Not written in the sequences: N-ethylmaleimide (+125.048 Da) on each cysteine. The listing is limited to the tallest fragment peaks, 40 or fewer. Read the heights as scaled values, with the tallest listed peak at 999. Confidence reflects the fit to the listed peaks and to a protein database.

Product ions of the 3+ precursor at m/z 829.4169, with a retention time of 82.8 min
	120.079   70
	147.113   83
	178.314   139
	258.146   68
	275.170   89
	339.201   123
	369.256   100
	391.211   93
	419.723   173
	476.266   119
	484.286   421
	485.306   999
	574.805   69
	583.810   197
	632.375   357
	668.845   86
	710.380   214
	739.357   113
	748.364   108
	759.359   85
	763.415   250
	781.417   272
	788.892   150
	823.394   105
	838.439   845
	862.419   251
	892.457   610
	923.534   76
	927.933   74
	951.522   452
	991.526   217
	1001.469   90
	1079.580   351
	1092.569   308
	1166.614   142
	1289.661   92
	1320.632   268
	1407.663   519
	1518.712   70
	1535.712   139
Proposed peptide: RIVDPEAGLQSCTVEMFPLQK
Confidence: secure, 99%
Other contenders: none close
Modified residues: only the fixed ones | Molecular formula: C109H176N28O34S2 | Monoisotopic mass: 2485.2345 Da | Mass error: -2.3 ppm | Explained intensity: 95% | Backbone bonds with an ion: 16 of 20 | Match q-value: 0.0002 | Neutral mass: 2485.229 Da | Stretches of unproven order: R1-V3, P5-E6, P18-L19
Annotated peaks:
- y1, 147.11
- y2, 275.17
- y4, 485.31
- y5, 632.38
- y6, 763.42
- y7, 892.46
- y8, 991.53
- y9, 1092.57
- y10, 1320.63
- y11, 1407.66
- y12, 1535.71
- b3, 369.26
- b4, 484.29
- b6, 710.38
- b7, 781.42
- b7++, 391.21
- b8, 838.44
- b8++, 419.72
- b9, 951.52
- b9++, 476.27
- b10, 1079.58
- b11, 1166.61
- b11++, 583.81
- b13++, 748.36
- b15++, 862.42
- b16++, 927.93
- b17++, 1001.47
- y2-NH3, 258.15
- y12-H2O++, 759.36
- b11-H2O++, 574.81
- b13-H2O++, 739.36
- b14-H2O++, 788.89
- a9, 923.53
- PLQ internal, 339.20
- F immonium, 120.08

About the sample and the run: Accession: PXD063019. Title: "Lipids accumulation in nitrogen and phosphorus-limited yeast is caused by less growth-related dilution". Organisms in this study: Yarrowia lipolytica and Rhodotorula toruloides. The study tests whether lipid accumulation in nitrogen- or phosphorus-limited oleaginous yeasts comes from higher lipid biosynthetic flux or from less dilution by growth, using 13C-glucose tracing and quantitative proteomics in Rhodotorula toruloides and Yarrowia lipolytica. These runs are label-free, absolute-quantification proteomics of R. toruloides lysate spiked with the UPS2 standard and fractionated by reverse-phase HPLC. Sample details: strain: IFO0880; material: cells; method: label-free data-dependent acquisition, Orbitrap Fusion Lumos. Digested with trypsin. Fragment ions were generated by HCD.